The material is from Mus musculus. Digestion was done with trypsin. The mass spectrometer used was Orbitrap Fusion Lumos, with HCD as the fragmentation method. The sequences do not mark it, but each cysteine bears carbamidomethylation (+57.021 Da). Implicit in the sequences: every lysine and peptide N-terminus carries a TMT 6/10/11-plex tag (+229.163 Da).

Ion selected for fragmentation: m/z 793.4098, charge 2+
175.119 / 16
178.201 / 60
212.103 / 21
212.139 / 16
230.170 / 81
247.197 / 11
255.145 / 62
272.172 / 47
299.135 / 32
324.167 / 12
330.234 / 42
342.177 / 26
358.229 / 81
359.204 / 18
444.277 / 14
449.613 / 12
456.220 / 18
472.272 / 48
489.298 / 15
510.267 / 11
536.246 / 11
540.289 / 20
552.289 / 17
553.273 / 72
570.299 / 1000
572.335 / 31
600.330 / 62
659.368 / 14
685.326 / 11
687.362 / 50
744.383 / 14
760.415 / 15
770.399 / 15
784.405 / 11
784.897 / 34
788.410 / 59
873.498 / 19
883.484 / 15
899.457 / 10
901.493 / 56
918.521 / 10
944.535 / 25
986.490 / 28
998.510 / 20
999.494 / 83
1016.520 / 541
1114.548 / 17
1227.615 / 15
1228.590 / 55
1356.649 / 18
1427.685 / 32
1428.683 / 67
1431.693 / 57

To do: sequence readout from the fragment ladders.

The precursor's neutral mass is 1584.805 Da, given m/z 793.4098 and charge 2+.

y series, C-terminal residue first, counted from water plus a proton (19.018):
y1 175.119: +156.101 = R
y2 272.172: +97.053 = P
y3 359.204: +87.032 = S
y5 570.299: +211.095 = a gap that could be N + P
y6 685.326: +115.027 = D
y8 899.457: +214.131 = a gap that could be L/I + T
y9 986.490: +87.033 = S
y10 1114.548: +128.058 = Q
y11 1228.590: +114.042 = N
Gap between the last y ion and the whole peptide (MH+): 357.22 = Q with the terminal +229.16

We read the b series from the N-terminus, starting from a proton (1.007):
b1 358.229: +357.222 = Q with the terminal +229.16
b2 472.272: +114.043 = N
b3 600.330: +128.058 = Q
b4 687.362: +87.032 = S
b5 788.410: +101.048 = T
b6 901.493: +113.083 = L/I
b7 1016.520: +115.027 = D
b9 1227.615: +211.095 = a gap that could be N + P
The gap from the last b ion to the whole peptide (MH+, less water) is 340.19, which corresponds to residues not identified by this step

From these steps alone: QNQSTLD[211.095 Da]SPR. L stands for leucine or isoleucine, which have the same mass.

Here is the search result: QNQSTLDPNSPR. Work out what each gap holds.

PN weighs 211.096, for the gap of 211.095.
The peptide's calculated mass is 1584.806 Da.

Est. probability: 99%
Peaks accounted for: 175.119 -> y1; 212.103 -> internal-PN; 230.170 -> whole tag; 255.145 -> y2-NH3; 272.172 -> y2; 299.135 -> internal-PNS; 330.234 -> a1; 342.177 -> y3-NH3; 358.229 -> b1; 359.204 -> y3; 444.277 -> a2; 456.220 -> y4-NH3; 472.272 -> b2; 552.289 -> y5-H2O; 553.273 -> y5-NH3; 570.299 -> y5; 572.335 -> a3; 600.330 -> b3; 659.368 -> a4; 685.326 -> y6; 687.362 -> b4; 760.415 -> a5; 770.399 -> b5-H2O; 784.405 -> precursor-H2O²⁺; 784.897 -> precursor-NH3²⁺; 788.410 -> b5; 873.498 -> a6; 883.484 -> b6-H2O; 899.457 -> y8; 901.493 -> b6; 986.490 -> y9; 998.510 -> b7-H2O; 999.494 -> b7-NH3; 1016.520 -> b7; 1114.548 -> y10; 1227.615 -> b9; 1228.590 -> y11